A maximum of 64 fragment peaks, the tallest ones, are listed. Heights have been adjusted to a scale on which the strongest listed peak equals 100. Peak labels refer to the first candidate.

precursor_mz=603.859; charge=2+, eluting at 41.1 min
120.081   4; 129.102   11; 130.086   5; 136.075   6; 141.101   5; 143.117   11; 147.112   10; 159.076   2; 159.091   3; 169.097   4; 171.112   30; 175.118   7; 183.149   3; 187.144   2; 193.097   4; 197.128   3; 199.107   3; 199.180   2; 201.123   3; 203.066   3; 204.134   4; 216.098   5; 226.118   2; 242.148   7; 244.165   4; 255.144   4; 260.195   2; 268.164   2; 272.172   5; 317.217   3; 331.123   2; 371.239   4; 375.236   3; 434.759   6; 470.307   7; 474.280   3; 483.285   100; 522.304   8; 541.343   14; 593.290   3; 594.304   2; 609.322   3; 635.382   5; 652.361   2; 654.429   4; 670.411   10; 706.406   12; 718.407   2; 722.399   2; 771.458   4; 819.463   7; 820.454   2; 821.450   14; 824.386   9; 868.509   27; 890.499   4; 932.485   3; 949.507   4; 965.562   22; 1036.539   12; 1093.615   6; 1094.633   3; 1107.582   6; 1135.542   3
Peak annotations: y1+ +K 147.112, y2+ +I 260.195, y6+ 670.411, y7+ +T 771.458, y8+ +P 868.509, y8++ 434.759, y9+ +P 965.562, y9++ 483.285, y11+ +GA 1093.615, b2+ +IG 171.112, b3+ +A 242.148, y1-H2O+ 129.102, y1-NH3+ 130.086, y9-H2O++ 474.280, a2+ 143.117, int(AP-CO) 141.101, int(AP) 169.097, int(PT) 199.107, int(GAP) 226.118, int(PPTPEA) 593.290, int(PTPEAL) 609.322
Candidate: IGAPPTPEALIK, probability 99%
Modifications: none
Monoisotopic mass: 1205.7020 Da
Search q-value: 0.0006
From protein: E3 ubiquitin-protein ligase E3D (CELE_Y71H2AM.3, Q2AAC0)
Location: 71-82
Taxon: Caenorhabditis elegans
Residues whose order the peaks leave open: P7-L10

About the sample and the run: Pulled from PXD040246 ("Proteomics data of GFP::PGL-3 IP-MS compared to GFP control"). The sample comes from Caenorhabditis elegans. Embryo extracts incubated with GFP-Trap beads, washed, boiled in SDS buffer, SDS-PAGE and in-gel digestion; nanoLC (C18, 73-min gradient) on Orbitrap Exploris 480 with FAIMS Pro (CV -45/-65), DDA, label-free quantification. Sample conditions: material: embryos; treatment: heat stress (26 °C); extract: GFP-Trap immunoprecipitation. Proteins were subjected to digestion with trypsin. Recorded with HCD fragmentation (instrument: Orbitrap Exploris 480).